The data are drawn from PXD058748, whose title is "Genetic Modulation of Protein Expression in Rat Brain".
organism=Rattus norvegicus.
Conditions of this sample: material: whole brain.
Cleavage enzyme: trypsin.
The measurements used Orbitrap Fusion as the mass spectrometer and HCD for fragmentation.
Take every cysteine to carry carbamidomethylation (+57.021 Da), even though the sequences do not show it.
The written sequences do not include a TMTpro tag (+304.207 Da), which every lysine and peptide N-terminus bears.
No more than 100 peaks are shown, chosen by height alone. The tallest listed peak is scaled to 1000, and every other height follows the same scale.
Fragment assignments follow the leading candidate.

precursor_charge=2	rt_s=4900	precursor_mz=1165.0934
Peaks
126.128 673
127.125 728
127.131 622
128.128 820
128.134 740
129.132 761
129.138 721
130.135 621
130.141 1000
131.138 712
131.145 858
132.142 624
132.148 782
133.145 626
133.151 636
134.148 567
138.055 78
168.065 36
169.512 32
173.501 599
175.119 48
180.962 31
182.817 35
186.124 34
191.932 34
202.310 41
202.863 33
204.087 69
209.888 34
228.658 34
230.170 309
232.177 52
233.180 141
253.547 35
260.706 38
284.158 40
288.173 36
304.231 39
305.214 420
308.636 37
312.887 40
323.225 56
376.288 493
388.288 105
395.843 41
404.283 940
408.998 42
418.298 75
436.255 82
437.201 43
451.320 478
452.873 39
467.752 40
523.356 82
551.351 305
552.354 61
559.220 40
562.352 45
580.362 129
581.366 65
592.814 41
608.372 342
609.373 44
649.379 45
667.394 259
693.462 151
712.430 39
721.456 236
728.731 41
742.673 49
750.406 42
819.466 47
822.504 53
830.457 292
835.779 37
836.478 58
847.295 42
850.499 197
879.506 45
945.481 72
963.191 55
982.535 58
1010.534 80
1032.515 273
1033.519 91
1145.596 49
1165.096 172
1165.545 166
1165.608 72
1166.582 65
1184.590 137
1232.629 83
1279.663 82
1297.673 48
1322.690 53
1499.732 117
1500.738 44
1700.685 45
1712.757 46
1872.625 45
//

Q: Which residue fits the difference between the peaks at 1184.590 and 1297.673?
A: The separation is 113.083, consistent with leucine or isoleucine (L/I) at residue mass 113.084.

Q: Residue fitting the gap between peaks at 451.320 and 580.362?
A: Measured gap 129.042 versus residue mass 129.043: a match to glutamate (E).

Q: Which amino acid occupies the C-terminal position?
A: The residue is lysine (K).

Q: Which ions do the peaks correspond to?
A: 451.320 (y1), 580.362 (y2), 667.394 (y3), 830.457 (y4), 945.481 (y5), 1032.515 (y6), 1145.596 (y7), 1232.629 (y8), 404.283 (b1), 551.351 (b2), 608.372 (b3), 721.456 (b4), 850.499 (b5), 1010.534 (b6), 1184.590 (b8), 1297.673 (b9), 1499.732 (b11), 562.352 (y2-H2O), 649.379 (y3-H2O), 1279.663 (b9-H2O), 376.288 (a1), 523.356 (a2), 693.462 (a4), 822.504 (a5), 982.535 (a6), 1165.096 (precursor++), 305.214 (intact tag), 126.128 (reporter ion), 127.125 (reporter ion), 127.131 (reporter ion), 128.128 (reporter ion), 128.134 (reporter ion), 129.132 (reporter ion), 129.138 (reporter ion), 130.135 (reporter ion), 130.141 (reporter ion), 131.138 (reporter ion), 131.145 (reporter ion), 132.142 (reporter ion), 132.148 (reporter ion), 133.145 (reporter ion), 133.151 (reporter ion), 134.148 (reporter ion), 552.354 (b2 iso1), 581.366 (y2 iso1), 609.373 (b3 iso1), 1033.519 (y6 iso1), 1165.608 (precursor++ iso1), 1500.738 (b11 iso1)

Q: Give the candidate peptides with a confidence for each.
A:
1. VFGIECSSISDYSEK, very strong

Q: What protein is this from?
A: Protein arginine methyltransferase 8 (Prmt8, A0ABK0M8P3), residues 137 to 151; number of other genes with the same peptide: 1.